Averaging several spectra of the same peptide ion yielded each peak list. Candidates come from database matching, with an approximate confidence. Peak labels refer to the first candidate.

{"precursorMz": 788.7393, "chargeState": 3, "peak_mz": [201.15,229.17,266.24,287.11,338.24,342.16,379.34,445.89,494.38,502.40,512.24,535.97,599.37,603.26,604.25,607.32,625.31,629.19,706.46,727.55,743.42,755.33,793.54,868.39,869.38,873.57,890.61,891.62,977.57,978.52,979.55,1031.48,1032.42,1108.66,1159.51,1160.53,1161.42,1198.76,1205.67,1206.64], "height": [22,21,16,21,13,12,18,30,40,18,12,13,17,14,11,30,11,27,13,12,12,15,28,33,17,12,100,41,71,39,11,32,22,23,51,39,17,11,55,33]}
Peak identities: y3 +L[+6.0201]IK at 379.34; y4 +N[+0.9840] at 494.38; y5 +L at 607.32; y6 +V at 706.46; y7 +S at 793.54; y8 +P at 890.61; y8^2 at 445.89; y9 +S at 977.57; y10 +M at 1108.66; y11 +P at 1205.67; y11^2 at 603.26; b3 +GND at 287.11; b5^2 +MI at 266.24; b7 +SH at 755.33; b8 +L at 868.39; b9 +Y at 1031.48; b10 +Q at 1159.51; b11^2 +P at 629.19; y8-NH3 at 873.57; b8 iso1 at 869.38; y8 iso1 at 891.62; y9 iso1 at 978.52; b9 iso1 at 1032.42; b10 iso1 at 1160.53; y11 iso1 at 1206.64
Rank 1: GNDMISHLYQPMSPSVLN[+0.9840]L[+6.0201]IK
ID confidence: secure
Molecular formula: C98[13C]6H168N26O32S2
Explained intensity: 79%
Backbone bonds with an ion: 14 of 20
Species: Escherichia coli
Order not fixed by the main ion series: G1-D3, M4-I5, S6-H7, L19-K21

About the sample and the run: Organism of origin: Escherichia coli. Fragmentation method: HCD. Fragments were measured at unit resolution, so match them within 0.5 m/z.